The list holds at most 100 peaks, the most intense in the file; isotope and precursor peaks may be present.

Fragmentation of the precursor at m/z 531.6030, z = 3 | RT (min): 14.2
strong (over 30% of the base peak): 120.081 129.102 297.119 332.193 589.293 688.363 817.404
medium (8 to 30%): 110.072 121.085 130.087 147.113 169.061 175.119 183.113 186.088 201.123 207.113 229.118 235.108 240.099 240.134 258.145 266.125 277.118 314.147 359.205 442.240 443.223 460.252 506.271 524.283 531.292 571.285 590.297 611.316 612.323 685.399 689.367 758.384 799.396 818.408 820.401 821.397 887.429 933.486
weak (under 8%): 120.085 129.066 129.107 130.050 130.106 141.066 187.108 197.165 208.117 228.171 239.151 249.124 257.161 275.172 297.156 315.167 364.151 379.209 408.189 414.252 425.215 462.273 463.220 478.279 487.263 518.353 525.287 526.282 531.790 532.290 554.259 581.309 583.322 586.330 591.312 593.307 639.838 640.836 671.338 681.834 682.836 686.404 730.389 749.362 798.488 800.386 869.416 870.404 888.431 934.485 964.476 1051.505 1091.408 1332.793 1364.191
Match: EGQKVSFEVEQGQK
Conf.: high, 99%
Mods: none; Calculated mass: 1591.7842 Da; Precursor mass error: +1.9 ppm; Explained intensity: 71%; Bonds covered: 11 of 13; Precursor neutral mass: 1591.787 Da; Order not shown by the fragments: E1-Q3
Interpreted peaks: {"120.081": "Imm-F", "121.085": "Imm-F M+1", "129.102": "y1-H2O", "130.087": "y1-NH3", "147.113": "y1", "169.061": "b2-H2O", "186.088": "GQ internal", "187.108": "VS internal", "201.123": "EV-CO internal", "207.113": "SF-CO internal", "208.117": "SF-CO internal M+1", "228.171": "KV internal", "229.118": "EV internal", "235.108": "SF internal", "249.124": "FE-CO internal", "257.161": "y2-H2O", "258.145": "y2-NH3", "275.172": "y2", "277.118": "FE internal", "297.119": "b3-H2O", "314.147": "QGQ internal", "315.167": "b6^2", "332.193": "y3", "364.151": "SFE internal", "425.215": "b4-H2O", "442.240": "y4-H2O", "443.223": "b4", "460.252": "y4", "462.273": "KVSF internal", "463.220": "VSFE internal", "524.283": "b5-H2O", "525.287": "b5-H2O M+1", "571.285": "y5-H2O", "589.293": "y5", "590.297": "y5 M+1", "611.316": "b6-H2O", "612.323": "b6-H2O M+1", "639.838": "y11^2", "671.338": "y6-NH3", "688.363": "y6", "689.367": "y6 M+1", "758.384": "b7-H2O", "799.396": "y7-H2O", "800.386": "y7-NH3", "817.404": "y7", "818.408": "y7 M+1", "887.429": "b8-H2O", "888.431": "b8-H2O M+1", "964.476": "y8", "1051.505": "y9"}

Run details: The analysed material came from Aliivibrio salmonicida LFI1238. Experimental condition: strain: LFI1238; medium: minimal medium with 1% beta-chitin as sole carbon source; time: mid-exponential phase. Digestion protease: trypsin. Instrument = Q Exactive; fragmentation = HCD.